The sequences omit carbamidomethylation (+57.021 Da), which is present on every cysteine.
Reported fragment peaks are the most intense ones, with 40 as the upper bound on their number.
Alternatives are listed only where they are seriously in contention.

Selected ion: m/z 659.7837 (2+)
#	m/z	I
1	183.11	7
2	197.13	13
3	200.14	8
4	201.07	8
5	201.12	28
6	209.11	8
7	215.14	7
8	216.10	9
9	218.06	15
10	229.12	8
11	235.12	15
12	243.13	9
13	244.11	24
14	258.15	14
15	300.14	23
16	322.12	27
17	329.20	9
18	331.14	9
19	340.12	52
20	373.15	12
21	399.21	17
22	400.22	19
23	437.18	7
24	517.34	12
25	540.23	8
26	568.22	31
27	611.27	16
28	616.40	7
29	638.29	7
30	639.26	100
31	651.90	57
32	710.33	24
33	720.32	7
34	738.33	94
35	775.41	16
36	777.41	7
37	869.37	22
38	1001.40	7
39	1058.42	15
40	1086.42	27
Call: DSHPMAVMCGIT [99%]
Mods: only the fixed ones; Formula: C53H87N15O18S3; Theoretical neutral mass: 1317.5516 Da; Precursor mass error: +1.0 ppm; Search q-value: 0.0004; Termini: one end was not made by the enzyme; Order not shown by the fragments: D1-H3, C9-G10, I11-T12
Assigned peaks: 340.12 [b3+] | 437.18 [b4+] | 568.22 [b5+] | 639.26 [b6+] | 738.33 [b7+] | 869.37 [b8+] | 1086.42 [b10+] | 215.14 [y2-H2O+] | 322.12 [b3-H2O+] | 720.32 [b7-H2O+] | 540.23 [a5+] | 611.27 [a6+] | 710.33 [a7+] | 218.06 [internal CG] | 235.12 [internal HP] | 300.14 [internal PMA] | 331.14 [internal CGI] | 399.21 [internal PMAV]

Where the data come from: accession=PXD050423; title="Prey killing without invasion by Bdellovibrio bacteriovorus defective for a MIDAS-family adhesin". Sample details: organism: Escherichia coli prey with Bdellovibrio bacteriovorus predator; strain: B. bacteriovorus HD100 Δbd0875 on E. coli S17-1; material: empty bdelloplasts enriched by Percoll gradient; genotype: predator deletion of bd0875 (MIDAS adhesin). Enzyme: trypsin. Spectra from Q Exactive, fragmentation method HCD.